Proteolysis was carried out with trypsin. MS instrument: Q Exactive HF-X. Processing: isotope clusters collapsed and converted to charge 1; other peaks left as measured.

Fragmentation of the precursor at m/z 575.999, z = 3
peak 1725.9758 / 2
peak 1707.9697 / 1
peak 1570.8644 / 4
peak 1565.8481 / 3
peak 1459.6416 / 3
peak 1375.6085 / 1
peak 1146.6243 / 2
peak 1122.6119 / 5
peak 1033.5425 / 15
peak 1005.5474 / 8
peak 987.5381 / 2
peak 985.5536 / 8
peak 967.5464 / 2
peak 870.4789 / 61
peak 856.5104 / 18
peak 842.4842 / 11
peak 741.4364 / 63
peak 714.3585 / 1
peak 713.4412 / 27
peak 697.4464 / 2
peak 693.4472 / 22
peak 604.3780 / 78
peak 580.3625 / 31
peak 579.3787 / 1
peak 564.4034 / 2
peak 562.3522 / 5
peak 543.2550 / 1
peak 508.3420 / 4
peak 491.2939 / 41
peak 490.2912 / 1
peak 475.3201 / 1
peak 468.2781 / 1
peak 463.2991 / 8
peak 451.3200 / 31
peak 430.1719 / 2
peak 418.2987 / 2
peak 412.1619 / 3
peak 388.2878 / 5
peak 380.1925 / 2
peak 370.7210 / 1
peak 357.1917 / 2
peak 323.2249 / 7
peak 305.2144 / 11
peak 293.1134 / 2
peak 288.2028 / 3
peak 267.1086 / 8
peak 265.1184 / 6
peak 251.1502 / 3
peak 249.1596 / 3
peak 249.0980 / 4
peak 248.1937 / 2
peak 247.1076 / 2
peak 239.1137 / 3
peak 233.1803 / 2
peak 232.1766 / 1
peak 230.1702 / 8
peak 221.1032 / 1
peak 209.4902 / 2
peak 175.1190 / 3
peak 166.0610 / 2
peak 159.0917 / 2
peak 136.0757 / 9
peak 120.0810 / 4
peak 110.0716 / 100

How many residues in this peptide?
8 residues long.

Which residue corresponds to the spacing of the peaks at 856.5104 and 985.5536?
The gap is 129.0432, which matches glutamate (E), residue mass 129.0426.

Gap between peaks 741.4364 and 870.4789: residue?
Here the gap is 129.0425, a match for glutamate (E) with its residue mass of 129.0426.

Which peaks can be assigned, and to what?
451.32: y1; 580.36: y2; 693.45: y3; 856.51: y4; 985.55: y5; 1122.61: y6; 491.29: b1; 604.38: b2; 741.44: b3; 870.48: b4; 1033.54: b5; 1146.62: b6; 562.35: y2-18; 967.55: y5-18; 463.30: a1; 713.44: a3; 842.48: a4; 1005.55: a5; 1725.98: precursor; 239.11: internal-HE-28; 249.10: internal-HE-18; 251.15: internal-IH; 265.12: internal-EY-28; 267.11: internal-HE; 293.11: internal-EY; 380.19: internal-IHE; 412.16: internal-HEY-18; 430.17: internal-HEY; 543.26: internal-IHEY; 110.07: imm(H); 136.08: imm(Y); 159.09: imm(W); 305.21: cleaved tag

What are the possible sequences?
[TMTpro]-WIHEYLEK[TMTpro]
ID confidence: very high, 99%

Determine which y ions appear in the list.
y1, y2, y3, y4, y5 and y6.

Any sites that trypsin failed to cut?
None were missed.

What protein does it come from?
Stromal cell-derived factor 1 (CXCL12, A0A9F2QYW9), residues 103 to 110.

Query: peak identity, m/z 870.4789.
The peak at m/z 870.4789 is b4: the first 4 residues (WIHE), charge 1+.